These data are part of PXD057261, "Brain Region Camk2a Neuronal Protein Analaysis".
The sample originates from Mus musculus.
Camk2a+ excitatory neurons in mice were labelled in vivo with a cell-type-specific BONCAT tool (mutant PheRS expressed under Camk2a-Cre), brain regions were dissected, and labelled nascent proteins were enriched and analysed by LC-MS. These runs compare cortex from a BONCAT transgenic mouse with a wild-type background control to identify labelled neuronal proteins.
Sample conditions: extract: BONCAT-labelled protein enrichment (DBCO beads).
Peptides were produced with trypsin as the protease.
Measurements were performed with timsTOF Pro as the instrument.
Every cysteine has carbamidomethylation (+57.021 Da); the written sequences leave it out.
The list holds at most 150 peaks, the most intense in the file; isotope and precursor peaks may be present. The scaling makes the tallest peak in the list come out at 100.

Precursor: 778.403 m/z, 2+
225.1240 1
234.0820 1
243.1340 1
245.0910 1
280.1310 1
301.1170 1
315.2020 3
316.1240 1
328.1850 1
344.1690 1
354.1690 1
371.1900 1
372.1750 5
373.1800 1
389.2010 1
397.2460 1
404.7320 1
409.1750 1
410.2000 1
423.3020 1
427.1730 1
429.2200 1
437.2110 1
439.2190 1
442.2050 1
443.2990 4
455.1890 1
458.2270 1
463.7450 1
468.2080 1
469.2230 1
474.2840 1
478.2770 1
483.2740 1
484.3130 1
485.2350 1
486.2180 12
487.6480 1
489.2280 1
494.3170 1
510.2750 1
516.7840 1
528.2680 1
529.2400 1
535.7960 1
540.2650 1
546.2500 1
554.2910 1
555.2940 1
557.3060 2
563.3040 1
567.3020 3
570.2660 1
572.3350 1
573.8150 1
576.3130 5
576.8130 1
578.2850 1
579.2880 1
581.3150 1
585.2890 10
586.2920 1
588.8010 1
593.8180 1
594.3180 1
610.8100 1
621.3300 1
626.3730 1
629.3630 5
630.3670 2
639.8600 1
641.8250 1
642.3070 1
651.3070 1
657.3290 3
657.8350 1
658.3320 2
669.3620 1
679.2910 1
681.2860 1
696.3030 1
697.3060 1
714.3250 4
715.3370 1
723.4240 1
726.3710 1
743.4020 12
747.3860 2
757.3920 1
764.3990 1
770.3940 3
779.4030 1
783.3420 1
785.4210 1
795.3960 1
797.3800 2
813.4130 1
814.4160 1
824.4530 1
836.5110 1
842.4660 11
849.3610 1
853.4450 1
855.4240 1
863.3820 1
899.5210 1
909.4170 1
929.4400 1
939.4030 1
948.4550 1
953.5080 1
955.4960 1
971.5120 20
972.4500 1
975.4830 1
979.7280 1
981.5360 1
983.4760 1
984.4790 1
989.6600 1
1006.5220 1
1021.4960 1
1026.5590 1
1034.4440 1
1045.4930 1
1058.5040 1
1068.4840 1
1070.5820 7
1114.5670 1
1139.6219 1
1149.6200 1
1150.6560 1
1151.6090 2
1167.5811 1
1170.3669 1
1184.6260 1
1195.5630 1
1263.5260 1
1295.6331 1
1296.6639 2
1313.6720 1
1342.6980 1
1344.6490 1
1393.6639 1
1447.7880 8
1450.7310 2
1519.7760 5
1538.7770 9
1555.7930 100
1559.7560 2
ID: [+27.9949]-TLENVEVNGEKPAK, 0.90
Modifications: formylation on the N-terminus
Chemical formula: C66H110N18O25
Monoisotopic mass: 1554.7890 Da
Intensity explained: 66%
Protein: Peptidyl-prolyl cis-trans isomerase D (Ppid, Q9CR16)
Protein positions: 161-174
Ion assignments: precursor (1555.7930), y9 (971.5120), b4 (486.2180), y7 (743.4020), y8 (842.4660), b5 (585.2890), y10 (1070.5820), y6 (629.3630), b3 (372.1750), b6 (714.3250), y4 (443.2990), y3 (315.2020), y12++ (657.3290), y6 iso1 (630.3670), y12-NH3 (1296.6639), y8-H2O (824.4530), b7 (813.4130), b7-H2O (795.3960), y11 (1184.6260), y5 (572.3350), y11-NH3 (1167.5811), y7-NH3 (726.3710), b4-H2O (468.2080), b3 iso1 (373.1800), y12++ iso1 (657.8350), y9-H2O (953.5080), b7 iso1 (814.4160), y10++ (535.7960), b5 iso1 (586.2920), y12 (1313.6720), internal VEV (328.1850), y12-H2O (1295.6331), b3-H2O (354.1690), b8-H2O (909.4170), b2 (243.1340), b9 (984.4790), b2-H2O (225.1240)